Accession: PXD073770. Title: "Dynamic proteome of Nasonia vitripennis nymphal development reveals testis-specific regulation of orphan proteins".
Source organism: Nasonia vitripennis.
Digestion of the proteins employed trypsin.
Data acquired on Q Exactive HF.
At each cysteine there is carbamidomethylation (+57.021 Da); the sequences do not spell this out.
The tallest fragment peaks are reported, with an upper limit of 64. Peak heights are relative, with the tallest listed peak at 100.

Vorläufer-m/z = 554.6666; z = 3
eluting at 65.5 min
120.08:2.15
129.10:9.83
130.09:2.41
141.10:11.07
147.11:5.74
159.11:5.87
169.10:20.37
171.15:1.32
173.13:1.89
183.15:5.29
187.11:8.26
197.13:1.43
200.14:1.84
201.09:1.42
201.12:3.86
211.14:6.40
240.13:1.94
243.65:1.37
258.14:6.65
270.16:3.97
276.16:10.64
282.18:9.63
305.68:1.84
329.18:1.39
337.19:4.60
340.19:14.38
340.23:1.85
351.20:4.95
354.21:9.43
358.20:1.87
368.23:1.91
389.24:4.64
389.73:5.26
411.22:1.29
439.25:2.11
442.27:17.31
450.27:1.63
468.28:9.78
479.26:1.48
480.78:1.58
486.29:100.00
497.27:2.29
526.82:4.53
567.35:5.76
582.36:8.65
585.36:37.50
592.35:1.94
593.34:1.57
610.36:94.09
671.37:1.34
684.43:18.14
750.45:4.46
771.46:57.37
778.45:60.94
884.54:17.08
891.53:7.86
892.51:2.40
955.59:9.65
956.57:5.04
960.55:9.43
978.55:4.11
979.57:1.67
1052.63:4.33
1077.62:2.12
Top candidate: KAELPAPALSVVPLEK
Assignment confidence: 0.99
Next best: none in contention
Molecular formula: C77H132N18O22; Calculated mass: 1660.9764 Da; Error: +1.0 ppm; Backbone bonds with an ion: 14 of 15; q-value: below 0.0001; Neutral mass: 1660.978 Da; Order taken from the database: K1-A2
Ion assignments: {"y1-H2O": 129.10, "y1-NH3": 130.09, "internal-PA-CO": 141.10, "y1": 147.11, "internal-SV-CO": 159.11, "internal-PA": 169.10, "internal-LS-CO": 173.13, "internal-LP-CO": 183.15, "internal-SV": 187.11, "internal-VP": 197.13, "b2": 200.14, "internal-AE": 201.09, "internal-LS": 201.12, "internal-LP": 211.14, "internal-APA": 240.13, "y4++": 243.65, "y2-H2O": 258.14, "b5++": 270.16, "y2": 276.16, "internal-LPA": 282.18, "b6++": 305.68, "b3": 329.18, "internal-PAPA": 337.19, "internal-ELP": 340.19, "b7++": 354.21, "y3": 389.24, "b8++": 389.73, "internal-AELP": 411.22, "internal-VPLE": 439.25, "b4": 442.27, "internal-PAPAL": 450.27, "y4-H2O": 468.28, "b10-H2O++": 480.78, "y4": 486.29, "y10++": 526.82, "y5-H2O": 567.35, "a6": 582.36, "y5": 585.36, "b6-H2O": 592.35, "b6-NH3": 593.34, "b6": 610.36, "y6": 684.43, "a8": 750.45, "y7": 771.46, "b8": 778.45, "y8": 884.54, "b9": 891.53, "y9": 955.59, "b10-H2O": 960.55, "b10": 978.55, "y10": 1052.63, "b11": 1077.62}